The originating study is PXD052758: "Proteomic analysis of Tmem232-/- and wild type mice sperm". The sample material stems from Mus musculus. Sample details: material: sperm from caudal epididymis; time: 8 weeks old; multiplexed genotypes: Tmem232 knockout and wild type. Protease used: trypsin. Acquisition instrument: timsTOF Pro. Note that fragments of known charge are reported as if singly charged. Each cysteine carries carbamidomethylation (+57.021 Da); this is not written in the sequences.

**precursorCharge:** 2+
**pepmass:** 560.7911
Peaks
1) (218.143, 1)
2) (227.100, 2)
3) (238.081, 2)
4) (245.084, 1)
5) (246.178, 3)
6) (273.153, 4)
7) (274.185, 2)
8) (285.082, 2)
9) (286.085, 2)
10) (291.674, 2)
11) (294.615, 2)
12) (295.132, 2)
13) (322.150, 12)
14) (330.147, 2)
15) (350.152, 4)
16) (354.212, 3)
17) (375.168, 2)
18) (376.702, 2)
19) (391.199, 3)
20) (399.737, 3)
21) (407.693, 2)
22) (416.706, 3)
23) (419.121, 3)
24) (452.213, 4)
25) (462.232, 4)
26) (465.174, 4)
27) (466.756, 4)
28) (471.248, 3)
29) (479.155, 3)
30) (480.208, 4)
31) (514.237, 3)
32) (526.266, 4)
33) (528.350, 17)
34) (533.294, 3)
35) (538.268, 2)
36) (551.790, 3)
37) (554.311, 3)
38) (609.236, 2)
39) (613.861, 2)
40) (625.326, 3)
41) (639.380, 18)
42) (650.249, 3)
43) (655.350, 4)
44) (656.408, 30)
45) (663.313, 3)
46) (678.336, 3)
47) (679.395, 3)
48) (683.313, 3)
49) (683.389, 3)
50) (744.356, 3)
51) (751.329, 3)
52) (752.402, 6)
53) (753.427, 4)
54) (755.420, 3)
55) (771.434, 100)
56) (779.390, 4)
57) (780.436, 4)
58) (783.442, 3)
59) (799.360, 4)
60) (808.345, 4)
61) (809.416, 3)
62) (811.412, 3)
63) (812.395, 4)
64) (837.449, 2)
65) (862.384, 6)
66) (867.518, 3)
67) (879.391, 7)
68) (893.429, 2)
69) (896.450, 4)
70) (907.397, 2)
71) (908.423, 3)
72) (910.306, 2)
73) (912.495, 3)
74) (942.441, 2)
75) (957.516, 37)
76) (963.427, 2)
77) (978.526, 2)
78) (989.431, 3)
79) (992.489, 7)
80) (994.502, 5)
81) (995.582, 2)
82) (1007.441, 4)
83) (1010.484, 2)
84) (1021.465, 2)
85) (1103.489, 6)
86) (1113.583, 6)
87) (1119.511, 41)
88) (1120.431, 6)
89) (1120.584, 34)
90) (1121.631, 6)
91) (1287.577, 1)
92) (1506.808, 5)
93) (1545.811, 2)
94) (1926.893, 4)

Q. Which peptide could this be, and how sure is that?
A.
1) YWDQGPVKK, probability 0.99

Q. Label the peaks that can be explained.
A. 350.152 -> b2; 465.174 -> b3; 528.350 -> y5; 551.790 -> precursor-H2O 2+; 639.380 -> y6-NH3; 650.249 -> b5; 656.408 -> y6; 753.427 -> y7-H2O; 771.434 -> y7; 957.516 -> y8; 1120.584 -> precursor

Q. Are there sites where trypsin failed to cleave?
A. 1: after K8.

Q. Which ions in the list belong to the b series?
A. b2, b3 and b5.